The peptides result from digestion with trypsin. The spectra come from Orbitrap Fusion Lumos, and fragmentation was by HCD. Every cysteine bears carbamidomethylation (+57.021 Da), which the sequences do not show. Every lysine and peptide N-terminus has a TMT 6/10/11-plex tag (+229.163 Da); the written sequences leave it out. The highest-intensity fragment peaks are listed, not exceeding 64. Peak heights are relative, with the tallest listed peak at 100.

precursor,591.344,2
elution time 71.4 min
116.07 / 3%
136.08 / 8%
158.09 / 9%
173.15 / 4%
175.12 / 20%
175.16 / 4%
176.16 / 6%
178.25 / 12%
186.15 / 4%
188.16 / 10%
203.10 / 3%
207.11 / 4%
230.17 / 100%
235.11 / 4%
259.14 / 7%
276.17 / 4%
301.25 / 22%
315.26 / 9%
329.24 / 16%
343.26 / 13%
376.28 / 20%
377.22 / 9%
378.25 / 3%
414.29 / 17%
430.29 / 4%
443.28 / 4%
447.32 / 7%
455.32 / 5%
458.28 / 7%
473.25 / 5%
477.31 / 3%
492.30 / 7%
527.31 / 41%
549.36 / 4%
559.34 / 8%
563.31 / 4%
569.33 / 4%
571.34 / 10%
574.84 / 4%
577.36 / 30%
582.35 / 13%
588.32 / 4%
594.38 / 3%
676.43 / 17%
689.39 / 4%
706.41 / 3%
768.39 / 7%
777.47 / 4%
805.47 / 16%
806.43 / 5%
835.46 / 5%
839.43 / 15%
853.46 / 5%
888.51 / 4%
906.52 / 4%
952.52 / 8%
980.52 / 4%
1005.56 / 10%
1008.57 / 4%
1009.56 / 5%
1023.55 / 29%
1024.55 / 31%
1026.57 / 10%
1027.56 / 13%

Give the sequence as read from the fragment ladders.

The 2+ precursor at m/z 591.344 corresponds to a neutral mass of 1180.673 Da.

Starting from water plus a proton (19.018), the y series reads from the C-terminus:
y1 175.12: +156.10 = R
y2 276.17: +101.05 = T
y3 377.22: +101.05 = T
y? 768.39: +391.17 = a stretch of undetermined residues
y? 839.43: +71.04 = A
From the last y ion to the whole peptide (MH+): 342.25 = L/I with the terminal +229.16

In the b series, reading runs from the N-terminus and begins at a proton (1.007):
b1 343.26: +342.25 = L/I with the terminal +229.16
b2 414.29: +71.03 = A
b3 577.36: +163.07 = Y
b4 676.43: +99.07 = V
b5 805.47: +129.04 = E
b6 906.52: +101.05 = T
Mass difference, last b ion to MH+ minus H2O: 257.15 = perhaps R + T (order unknown)

LAYVETTR is the matched peptide, and its calculated mass is 1180.665 Da. The mass differences alone cannot distinguish L from I.

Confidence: 0.99
Identified fragments: y1 (175.12), y2 (276.17), y3 (377.22), y6 (768.39), y7 (839.43), b1 (343.26), b2 (414.29), b3 (577.36), b4 (676.43), b5 (805.47), b6 (906.52), y1-NH3 (158.09), y2-NH3 (259.14), b6-H2O (888.51), a1 (315.26), a3 (549.36), a5 (777.47), immonium Y (136.08), cleaved tag (230.17)